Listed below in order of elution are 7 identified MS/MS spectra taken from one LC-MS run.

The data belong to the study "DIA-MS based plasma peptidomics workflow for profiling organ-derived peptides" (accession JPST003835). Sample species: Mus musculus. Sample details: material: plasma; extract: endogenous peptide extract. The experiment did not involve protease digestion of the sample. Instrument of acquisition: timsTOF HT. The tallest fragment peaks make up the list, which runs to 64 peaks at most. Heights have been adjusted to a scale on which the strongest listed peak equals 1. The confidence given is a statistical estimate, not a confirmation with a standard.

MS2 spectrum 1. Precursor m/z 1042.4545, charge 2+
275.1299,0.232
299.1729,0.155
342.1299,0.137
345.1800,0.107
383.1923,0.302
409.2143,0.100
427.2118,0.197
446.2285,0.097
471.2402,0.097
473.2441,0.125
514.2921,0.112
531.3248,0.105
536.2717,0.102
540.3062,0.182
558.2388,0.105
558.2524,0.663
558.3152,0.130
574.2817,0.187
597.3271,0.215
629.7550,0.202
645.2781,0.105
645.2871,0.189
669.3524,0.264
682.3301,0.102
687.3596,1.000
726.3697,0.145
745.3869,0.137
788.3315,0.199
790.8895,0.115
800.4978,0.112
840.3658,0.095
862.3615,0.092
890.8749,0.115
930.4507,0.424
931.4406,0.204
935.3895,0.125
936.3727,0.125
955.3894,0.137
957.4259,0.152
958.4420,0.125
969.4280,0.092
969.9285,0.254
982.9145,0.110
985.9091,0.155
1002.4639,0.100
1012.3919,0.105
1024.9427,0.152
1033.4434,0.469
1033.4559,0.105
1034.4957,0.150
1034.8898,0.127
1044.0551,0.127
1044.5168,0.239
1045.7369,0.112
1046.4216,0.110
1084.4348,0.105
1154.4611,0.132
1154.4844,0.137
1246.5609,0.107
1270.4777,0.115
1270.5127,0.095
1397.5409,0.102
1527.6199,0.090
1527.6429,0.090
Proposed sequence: LTETIEGADAEDGHSPGEQQ
Confidence: 0.90
PTMs: none; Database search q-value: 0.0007; Measured neutral mass: 2082.894 Da
Fragment assignments:
275.1299,0.232 = y(2)
299.1729,0.155 = none
342.1299,0.137 = none
345.1800,0.107 = none
383.1923,0.302 = none
409.2143,0.100 = none
427.2118,0.197 = b(4)-H2O
446.2285,0.097 = none
471.2402,0.097 = none
473.2441,0.125 = none
514.2921,0.112 = none
531.3248,0.105 = none
536.2717,0.102 = none
540.3062,0.182 = b(5)-H2O
558.2388,0.105 = none
558.2524,0.663 = y(5)
558.3152,0.130 = b(5)
574.2817,0.187 = none
597.3271,0.215 = none
629.7550,0.202 = none
645.2781,0.105 = none
645.2871,0.189 = y(6)
669.3524,0.264 = b(6)-H2O
682.3301,0.102 = none
687.3596,1.000 = b(6)
726.3697,0.145 = b(7)-H2O
745.3869,0.137 = none
788.3315,0.199 = none
790.8895,0.115 = none
800.4978,0.112 = none
840.3658,0.095 = none
862.3615,0.092 = y(17)-NH3 2+
890.8749,0.115 = none
930.4507,0.424 = b(9)
931.4406,0.204 = none
935.3895,0.125 = y(18) 2+
936.3727,0.125 = y(9)-H2O
955.3894,0.137 = none
957.4259,0.152 = none
958.4420,0.125 = none
969.4280,0.092 = b(19) 2+
969.9285,0.254 = none
982.9145,0.110 = none
985.9091,0.155 = y(19) 2+
1002.4639,0.100 = none
1012.3919,0.105 = none
1024.9427,0.152 = none
1033.4434,0.469 = none
1033.4559,0.105 = precursor-H2O 2+
1034.4957,0.150 = none
1034.8898,0.127 = none
1044.0551,0.127 = none
1044.5168,0.239 = none
1045.7369,0.112 = none
1046.4216,0.110 = none
1084.4348,0.105 = none
1154.4611,0.132 = y(11)
1154.4844,0.137 = none
1246.5609,0.107 = none
1270.4777,0.115 = none
1270.5127,0.095 = none
1397.5409,0.102 = y(14)
1527.6199,0.090 = none
1527.6429,0.090 = none

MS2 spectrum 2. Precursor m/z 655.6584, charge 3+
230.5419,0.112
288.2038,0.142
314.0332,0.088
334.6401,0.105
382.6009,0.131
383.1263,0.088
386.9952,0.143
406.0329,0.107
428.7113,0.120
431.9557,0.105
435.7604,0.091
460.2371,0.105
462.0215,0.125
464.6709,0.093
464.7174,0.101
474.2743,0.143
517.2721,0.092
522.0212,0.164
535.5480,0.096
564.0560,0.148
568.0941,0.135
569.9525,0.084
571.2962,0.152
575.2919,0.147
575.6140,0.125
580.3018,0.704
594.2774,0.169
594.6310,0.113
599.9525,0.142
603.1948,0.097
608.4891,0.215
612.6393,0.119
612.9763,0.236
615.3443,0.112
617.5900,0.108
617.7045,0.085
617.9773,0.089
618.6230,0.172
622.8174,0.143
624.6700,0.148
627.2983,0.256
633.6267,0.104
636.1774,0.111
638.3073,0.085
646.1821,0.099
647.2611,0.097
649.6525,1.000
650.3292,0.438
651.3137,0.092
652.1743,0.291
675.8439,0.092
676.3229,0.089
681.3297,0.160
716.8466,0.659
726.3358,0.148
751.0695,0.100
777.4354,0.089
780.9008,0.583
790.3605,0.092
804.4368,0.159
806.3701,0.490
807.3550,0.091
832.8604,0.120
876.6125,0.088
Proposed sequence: EGAFKASDQREMTPERL
Confidence: 0.90
PTMs: none; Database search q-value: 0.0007; Measured neutral mass: 1963.953 Da
Fragment assignments:
230.5419,0.112 = none
288.2038,0.142 = y(2)
314.0332,0.088 = none
334.6401,0.105 = none
382.6009,0.131 = none
383.1263,0.088 = none
386.9952,0.143 = none
406.0329,0.107 = none
428.7113,0.120 = none
431.9557,0.105 = none
435.7604,0.091 = none
460.2371,0.105 = none
462.0215,0.125 = none
464.6709,0.093 = none
464.7174,0.101 = none
474.2743,0.143 = none
517.2721,0.092 = none
522.0212,0.164 = none
535.5480,0.096 = none
564.0560,0.148 = none
568.0941,0.135 = none
569.9525,0.084 = y(14) 3+
571.2962,0.152 = y(9)-H2O 2+
575.2919,0.147 = none
575.6140,0.125 = none
580.3018,0.704 = y(9) 2+
594.2774,0.169 = none
594.6310,0.113 = none
599.9525,0.142 = none
603.1948,0.097 = none
608.4891,0.215 = none
612.6393,0.119 = y(16) 3+
612.9763,0.236 = y(16) 3+ isotope
615.3443,0.112 = y(5)
617.5900,0.108 = none
617.7045,0.085 = none
617.9773,0.089 = none
618.6230,0.172 = none
622.8174,0.143 = none
624.6700,0.148 = none
627.2983,0.256 = none
633.6267,0.104 = none
636.1774,0.111 = none
638.3073,0.085 = none
646.1821,0.099 = none
647.2611,0.097 = none
649.6525,1.000 = precursor-H2O 3+
650.3292,0.438 = none
651.3137,0.092 = none
652.1743,0.291 = none
675.8439,0.092 = none
676.3229,0.089 = none
681.3297,0.160 = y(11) 2+
716.8466,0.659 = y(12) 2+
726.3358,0.148 = b(13) 2+
751.0695,0.100 = none
777.4354,0.089 = none
780.9008,0.583 = y(13) 2+
790.3605,0.092 = none
804.4368,0.159 = none
806.3701,0.490 = b(8)
807.3550,0.091 = none
832.8604,0.120 = none
876.6125,0.088 = none

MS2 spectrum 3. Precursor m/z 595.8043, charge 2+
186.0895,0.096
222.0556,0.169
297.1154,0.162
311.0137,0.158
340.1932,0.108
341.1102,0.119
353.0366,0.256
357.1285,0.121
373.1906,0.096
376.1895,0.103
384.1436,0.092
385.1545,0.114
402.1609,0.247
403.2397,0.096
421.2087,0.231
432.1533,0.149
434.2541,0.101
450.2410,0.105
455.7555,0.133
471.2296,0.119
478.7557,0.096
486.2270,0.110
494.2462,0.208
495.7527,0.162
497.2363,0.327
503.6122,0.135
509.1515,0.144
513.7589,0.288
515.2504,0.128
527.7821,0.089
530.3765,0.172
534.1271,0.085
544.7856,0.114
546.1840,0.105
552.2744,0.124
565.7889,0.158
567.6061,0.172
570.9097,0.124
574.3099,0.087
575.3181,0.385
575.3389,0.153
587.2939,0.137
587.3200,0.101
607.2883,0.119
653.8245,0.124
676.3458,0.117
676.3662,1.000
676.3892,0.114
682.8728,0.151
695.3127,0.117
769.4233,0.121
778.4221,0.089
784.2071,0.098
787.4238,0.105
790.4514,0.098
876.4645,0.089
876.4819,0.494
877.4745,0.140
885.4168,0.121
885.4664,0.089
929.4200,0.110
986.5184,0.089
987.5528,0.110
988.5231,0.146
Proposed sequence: [+42.0106]-SGQSLTDRITA
Confidence: 0.90
PTMs: acetylation on the N-terminus; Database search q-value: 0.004; Taxon: Mus musculus; Measured neutral mass: 1189.594 Da
Fragment assignments:
186.0895,0.096 = none
222.0556,0.169 = none
297.1154,0.162 = none
311.0137,0.158 = none
340.1932,0.108 = none
341.1102,0.119 = none
353.0366,0.256 = none
357.1285,0.121 = none
373.1906,0.096 = none
376.1895,0.103 = none
384.1436,0.092 = none
385.1545,0.114 = none
402.1609,0.247 = b(4)
403.2397,0.096 = none
421.2087,0.231 = none
432.1533,0.149 = none
434.2541,0.101 = none
450.2410,0.105 = none
455.7555,0.133 = none
471.2296,0.119 = none
478.7557,0.096 = none
486.2270,0.110 = none
494.2462,0.208 = none
495.7527,0.162 = none
497.2363,0.327 = b(5)-H2O
503.6122,0.135 = none
509.1515,0.144 = none
513.7589,0.288 = none
515.2504,0.128 = b(5)
527.7821,0.089 = none
530.3765,0.172 = none
534.1271,0.085 = none
544.7856,0.114 = none
546.1840,0.105 = none
552.2744,0.124 = none
565.7889,0.158 = none
567.6061,0.172 = none
570.9097,0.124 = none
574.3099,0.087 = none
575.3181,0.385 = y(5)
575.3389,0.153 = none
587.2939,0.137 = precursor-NH3 2+
587.3200,0.101 = none
607.2883,0.119 = none
653.8245,0.124 = none
676.3458,0.117 = none
676.3662,1.000 = y(6)
676.3892,0.114 = none
682.8728,0.151 = none
695.3127,0.117 = none
769.4233,0.121 = none
778.4221,0.089 = none
784.2071,0.098 = none
787.4238,0.105 = none
790.4514,0.098 = none
876.4645,0.089 = none
876.4819,0.494 = y(8)
877.4745,0.140 = none
885.4168,0.121 = none
885.4664,0.089 = none
929.4200,0.110 = none
986.5184,0.089 = none
987.5528,0.110 = none
988.5231,0.146 = none

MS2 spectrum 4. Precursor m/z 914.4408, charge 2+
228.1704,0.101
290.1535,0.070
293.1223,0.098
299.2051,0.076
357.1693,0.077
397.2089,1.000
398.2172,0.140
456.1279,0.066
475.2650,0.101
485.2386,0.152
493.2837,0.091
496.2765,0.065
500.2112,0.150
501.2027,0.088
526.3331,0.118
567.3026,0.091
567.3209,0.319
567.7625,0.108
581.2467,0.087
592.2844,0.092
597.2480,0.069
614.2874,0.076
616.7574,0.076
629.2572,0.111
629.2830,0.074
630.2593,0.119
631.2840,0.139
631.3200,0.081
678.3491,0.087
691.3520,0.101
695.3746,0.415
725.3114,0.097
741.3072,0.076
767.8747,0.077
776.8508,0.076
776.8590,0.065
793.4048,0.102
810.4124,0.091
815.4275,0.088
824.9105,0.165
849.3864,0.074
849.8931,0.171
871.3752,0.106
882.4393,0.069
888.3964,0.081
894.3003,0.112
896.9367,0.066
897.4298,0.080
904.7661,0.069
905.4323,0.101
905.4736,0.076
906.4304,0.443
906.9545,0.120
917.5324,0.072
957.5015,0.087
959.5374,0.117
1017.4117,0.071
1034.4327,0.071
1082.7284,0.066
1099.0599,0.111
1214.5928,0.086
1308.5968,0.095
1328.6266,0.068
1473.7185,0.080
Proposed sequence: LENQEQEYVQAVKSY
Confidence: 0.99
PTMs: none; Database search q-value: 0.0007; Taxon: Mus musculus; Measured neutral mass: 1826.867 Da
Fragment assignments:
228.1704,0.101 = none
290.1535,0.070 = none
293.1223,0.098 = none
299.2051,0.076 = none
357.1693,0.077 = none
397.2089,1.000 = y(3)
398.2172,0.140 = none
456.1279,0.066 = none
475.2650,0.101 = none
485.2386,0.152 = b(4)
493.2837,0.091 = none
496.2765,0.065 = y(4)
500.2112,0.150 = NQEQ internal
501.2027,0.088 = none
526.3331,0.118 = none
567.3026,0.091 = none
567.3209,0.319 = y(5)
567.7625,0.108 = none
581.2467,0.087 = none
592.2844,0.092 = none
597.2480,0.069 = b(5)-NH3
614.2874,0.076 = b(5)
616.7574,0.076 = none
629.2572,0.111 = none
629.2830,0.074 = none
630.2593,0.119 = none
631.2840,0.139 = none
631.3200,0.081 = none
678.3491,0.087 = y(6)-NH3
691.3520,0.101 = none
695.3746,0.415 = y(6)
725.3114,0.097 = b(6)-NH3
741.3072,0.076 = none
767.8747,0.077 = none
776.8508,0.076 = none
776.8590,0.065 = none
793.4048,0.102 = none
810.4124,0.091 = none
815.4275,0.088 = none
824.9105,0.165 = none
849.3864,0.074 = y(14)-NH3 2+
849.8931,0.171 = none
871.3752,0.106 = b(7)
882.4393,0.069 = none
888.3964,0.081 = none
894.3003,0.112 = none
896.9367,0.066 = none
897.4298,0.080 = none
904.7661,0.069 = none
905.4323,0.101 = precursor-H2O 2+
905.4736,0.076 = none
906.4304,0.443 = none
906.9545,0.120 = none
917.5324,0.072 = none
957.5015,0.087 = y(8)
959.5374,0.117 = none
1017.4117,0.071 = b(8)-NH3
1034.4327,0.071 = b(8)
1082.7284,0.066 = none
1099.0599,0.111 = none
1214.5928,0.086 = y(10)
1308.5968,0.095 = none
1328.6266,0.068 = none
1473.7185,0.080 = none

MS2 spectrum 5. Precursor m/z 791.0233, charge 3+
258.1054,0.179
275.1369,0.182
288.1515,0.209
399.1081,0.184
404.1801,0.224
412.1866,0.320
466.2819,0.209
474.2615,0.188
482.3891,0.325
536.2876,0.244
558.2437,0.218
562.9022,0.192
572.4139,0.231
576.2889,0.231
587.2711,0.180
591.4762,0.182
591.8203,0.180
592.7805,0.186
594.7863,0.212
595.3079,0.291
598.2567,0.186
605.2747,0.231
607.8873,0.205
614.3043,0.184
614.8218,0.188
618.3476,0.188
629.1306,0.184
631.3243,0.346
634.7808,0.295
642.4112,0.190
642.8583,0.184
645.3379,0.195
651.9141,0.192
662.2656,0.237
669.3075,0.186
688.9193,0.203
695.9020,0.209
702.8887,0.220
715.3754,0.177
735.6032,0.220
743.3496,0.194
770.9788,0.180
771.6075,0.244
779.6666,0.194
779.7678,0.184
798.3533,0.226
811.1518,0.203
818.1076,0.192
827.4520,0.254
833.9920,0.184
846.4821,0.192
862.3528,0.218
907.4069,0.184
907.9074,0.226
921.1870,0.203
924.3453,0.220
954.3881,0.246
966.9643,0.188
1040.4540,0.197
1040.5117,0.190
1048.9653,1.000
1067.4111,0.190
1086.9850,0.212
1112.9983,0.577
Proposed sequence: LSSLTETIEGADAEDGHSPGEQQ
Confidence: 0.90
PTMs: none; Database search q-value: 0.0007; Measured neutral mass: 2370.048 Da
Fragment assignments:
258.1054,0.179 = y(2)-NH3
275.1369,0.182 = y(2)
288.1515,0.209 = b(3)
399.1081,0.184 = none
404.1801,0.224 = y(3)
412.1866,0.320 = none
466.2819,0.209 = none
474.2615,0.188 = none
482.3891,0.325 = none
536.2876,0.244 = none
558.2437,0.218 = y(5)
562.9022,0.192 = none
572.4139,0.231 = none
576.2889,0.231 = none
587.2711,0.180 = none
591.4762,0.182 = none
591.8203,0.180 = none
592.7805,0.186 = none
594.7863,0.212 = none
595.3079,0.291 = none
598.2567,0.186 = none
605.2747,0.231 = none
607.8873,0.205 = none
614.3043,0.184 = none
614.8218,0.188 = none
618.3476,0.188 = none
629.1306,0.184 = none
631.3243,0.346 = b(6)
634.7808,0.295 = none
642.4112,0.190 = none
642.8583,0.184 = none
645.3379,0.195 = none
651.9141,0.192 = none
662.2656,0.237 = y(13)-NH3 2+
669.3075,0.186 = none
688.9193,0.203 = none
695.9020,0.209 = none
702.8887,0.220 = none
715.3754,0.177 = none
735.6032,0.220 = none
743.3496,0.194 = none
770.9788,0.180 = none
771.6075,0.244 = none
779.6666,0.194 = none
779.7678,0.184 = none
798.3533,0.226 = none
811.1518,0.203 = none
818.1076,0.192 = none
827.4520,0.254 = b(8)-H2O
833.9920,0.184 = none
846.4821,0.192 = none
862.3528,0.218 = y(17)-NH3 2+
907.4069,0.184 = b(18) 2+
907.9074,0.226 = b(18) 2+ isotope
921.1870,0.203 = none
924.3453,0.220 = none
954.3881,0.246 = y(9)
966.9643,0.188 = none
1040.4540,0.197 = none
1040.5117,0.190 = none
1048.9653,1.000 = b(21) 2+
1067.4111,0.190 = none
1086.9850,0.212 = none
1112.9983,0.577 = b(22) 2+

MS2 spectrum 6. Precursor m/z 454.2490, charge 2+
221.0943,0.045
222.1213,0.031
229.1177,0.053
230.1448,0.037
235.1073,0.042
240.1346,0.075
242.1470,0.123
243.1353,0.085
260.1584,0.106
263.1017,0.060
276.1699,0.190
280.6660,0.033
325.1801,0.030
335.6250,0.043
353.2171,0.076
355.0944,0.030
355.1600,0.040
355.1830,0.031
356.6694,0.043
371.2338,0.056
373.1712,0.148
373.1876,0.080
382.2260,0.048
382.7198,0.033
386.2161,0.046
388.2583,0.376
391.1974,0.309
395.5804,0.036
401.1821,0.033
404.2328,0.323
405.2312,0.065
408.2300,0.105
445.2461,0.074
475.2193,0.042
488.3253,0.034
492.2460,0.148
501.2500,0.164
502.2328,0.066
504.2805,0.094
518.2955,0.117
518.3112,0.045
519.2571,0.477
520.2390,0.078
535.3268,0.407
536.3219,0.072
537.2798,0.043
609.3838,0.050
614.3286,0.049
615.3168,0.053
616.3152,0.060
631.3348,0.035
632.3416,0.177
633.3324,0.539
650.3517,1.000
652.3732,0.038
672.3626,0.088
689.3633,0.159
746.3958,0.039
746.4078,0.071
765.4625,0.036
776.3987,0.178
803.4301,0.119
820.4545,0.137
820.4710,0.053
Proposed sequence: SGIDFKQL
Confidence: 0.99
PTMs: none; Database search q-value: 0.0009; Taxon: Mus musculus; Measured neutral mass: 906.483 Da
Fragment assignments:
221.0943,0.045 = none
222.1213,0.031 = none
229.1177,0.053 = ID internal
230.1448,0.037 = none
235.1073,0.042 = DF-CO internal
240.1346,0.075 = b(3)-H2O
242.1470,0.123 = none
243.1353,0.085 = y(2)-NH3
260.1584,0.106 = y(2)
263.1017,0.060 = DF internal
276.1699,0.190 = FK internal
280.6660,0.033 = none
325.1801,0.030 = none
335.6250,0.043 = none
353.2171,0.076 = none
355.0944,0.030 = none
355.1600,0.040 = b(4)-H2O
355.1830,0.031 = none
356.6694,0.043 = none
371.2338,0.056 = y(3)-NH3
373.1712,0.148 = b(4)
373.1876,0.080 = none
382.2260,0.048 = y(6) 2+
382.7198,0.033 = none
386.2161,0.046 = none
388.2583,0.376 = y(3)
391.1974,0.309 = DFK internal
395.5804,0.036 = none
401.1821,0.033 = none
404.2328,0.323 = FKQ internal
405.2312,0.065 = none
408.2300,0.105 = none
445.2461,0.074 = precursor-H2O 2+
475.2193,0.042 = none
488.3253,0.034 = none
492.2460,0.148 = a(5)
501.2500,0.164 = none
502.2328,0.066 = b(5)-H2O
504.2805,0.094 = IDFK internal
518.2955,0.117 = y(4)-NH3
518.3112,0.045 = none
519.2571,0.477 = DFKQ internal
520.2390,0.078 = b(5)
535.3268,0.407 = y(4)
536.3219,0.072 = none
537.2798,0.043 = none
609.3838,0.050 = none
614.3286,0.049 = none
615.3168,0.053 = none
616.3152,0.060 = none
631.3348,0.035 = none
632.3416,0.177 = y(5)-H2O
633.3324,0.539 = y(5)-NH3
650.3517,1.000 = y(5)
652.3732,0.038 = none
672.3626,0.088 = none
689.3633,0.159 = none
746.3958,0.039 = none
746.4078,0.071 = y(6)-NH3
765.4625,0.036 = none
776.3987,0.178 = b(7)
803.4301,0.119 = y(7)-NH3
820.4545,0.137 = y(7)
820.4710,0.053 = none

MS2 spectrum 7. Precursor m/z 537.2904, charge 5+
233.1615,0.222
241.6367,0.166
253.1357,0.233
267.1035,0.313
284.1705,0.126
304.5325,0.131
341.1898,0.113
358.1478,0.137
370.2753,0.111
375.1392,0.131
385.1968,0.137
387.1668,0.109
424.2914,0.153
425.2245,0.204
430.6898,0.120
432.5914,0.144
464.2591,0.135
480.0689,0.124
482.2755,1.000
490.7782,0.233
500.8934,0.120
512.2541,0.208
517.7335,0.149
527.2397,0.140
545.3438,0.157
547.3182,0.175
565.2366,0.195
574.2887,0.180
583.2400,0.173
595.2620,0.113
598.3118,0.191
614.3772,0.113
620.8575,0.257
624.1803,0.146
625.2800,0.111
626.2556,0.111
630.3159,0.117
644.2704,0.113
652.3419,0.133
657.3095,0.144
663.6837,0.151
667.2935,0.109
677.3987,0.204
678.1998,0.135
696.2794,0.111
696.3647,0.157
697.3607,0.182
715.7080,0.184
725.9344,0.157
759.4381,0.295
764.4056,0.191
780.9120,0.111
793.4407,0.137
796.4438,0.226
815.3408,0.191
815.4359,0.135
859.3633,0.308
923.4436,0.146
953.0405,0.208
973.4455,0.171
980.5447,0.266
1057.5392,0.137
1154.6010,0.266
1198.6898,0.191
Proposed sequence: FIIFEEHTQSPIFLGKVVDPTHK
Confidence: 0.90
PTMs: none; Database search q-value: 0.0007; Taxon: Mus musculus; Measured neutral mass: 2681.416 Da
Fragment assignments:
233.1615,0.222 = a(2)
241.6367,0.166 = y(4) 2+
253.1357,0.233 = none
267.1035,0.313 = none
284.1705,0.126 = y(2)
304.5325,0.131 = none
341.1898,0.113 = none
358.1478,0.137 = none
370.2753,0.111 = none
375.1392,0.131 = none
385.1968,0.137 = none
387.1668,0.109 = none
424.2914,0.153 = none
425.2245,0.204 = none
430.6898,0.120 = none
432.5914,0.144 = none
464.2591,0.135 = y(4)-H2O
480.0689,0.124 = none
482.2755,1.000 = y(4)
490.7782,0.233 = y(9) 2+
500.8934,0.120 = none
512.2541,0.208 = none
517.7335,0.149 = none
527.2397,0.140 = none
545.3438,0.157 = none
547.3182,0.175 = y(10) 2+
565.2366,0.195 = none
574.2887,0.180 = none
583.2400,0.173 = none
595.2620,0.113 = none
598.3118,0.191 = none
614.3772,0.113 = none
620.8575,0.257 = y(11) 2+
624.1803,0.146 = none
625.2800,0.111 = none
626.2556,0.111 = none
630.3159,0.117 = none
644.2704,0.113 = none
652.3419,0.133 = none
657.3095,0.144 = none
663.6837,0.151 = none
667.2935,0.109 = none
677.3987,0.204 = y(12) 2+
678.1998,0.135 = none
696.2794,0.111 = none
696.3647,0.157 = y(6)
697.3607,0.182 = none
715.7080,0.184 = none
725.9344,0.157 = y(13) 2+
759.4381,0.295 = none
764.4056,0.191 = none
780.9120,0.111 = none
793.4407,0.137 = none
796.4438,0.226 = none
815.3408,0.191 = none
815.4359,0.135 = none
859.3633,0.308 = none
923.4436,0.146 = none
953.0405,0.208 = none
973.4455,0.171 = none
980.5447,0.266 = y(9)
1057.5392,0.137 = none
1154.6010,0.266 = none
1198.6898,0.191 = none